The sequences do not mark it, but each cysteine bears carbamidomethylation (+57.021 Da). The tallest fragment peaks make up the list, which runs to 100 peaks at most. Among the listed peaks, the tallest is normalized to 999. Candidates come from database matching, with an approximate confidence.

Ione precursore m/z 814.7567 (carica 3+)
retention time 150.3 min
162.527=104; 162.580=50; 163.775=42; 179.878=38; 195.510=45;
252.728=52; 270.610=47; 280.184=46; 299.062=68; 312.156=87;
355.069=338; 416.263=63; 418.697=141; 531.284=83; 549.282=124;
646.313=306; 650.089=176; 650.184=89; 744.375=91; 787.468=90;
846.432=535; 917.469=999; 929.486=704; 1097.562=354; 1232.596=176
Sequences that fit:
1. APIQELYNPALESVASLDDLQR, strong, 90%
Chemical formula: C107H172N28O37 | Monoisotopic mass: 2441.2438 Da | Precursor error: +1.8 ppm | Matched intensity: 66% | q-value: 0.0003 | Neutral mass: 2441.248 Da | Residues the ladder does not order: A1-N8, P9-A10, E12-V14, S16-L17, L20-R22
Matched peaks:
* 416.263 = y3 +LQR
* 531.284 = y4 +D
* 646.313 = y5 +D
* 846.432 = y7 +SL
* 917.469 = y8 +A
* 1232.596 = y11 +ESV
* 929.486 = b8
* 1097.562 = b10 +PA

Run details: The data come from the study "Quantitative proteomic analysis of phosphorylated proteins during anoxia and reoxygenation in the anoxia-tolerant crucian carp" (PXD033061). The sample was obtained from Carassius carassius. Conditions of this sample: material: brain; extract: phosphopeptides (TiO2 enrichment). Protease used: trypsin. Run on Q Exactive.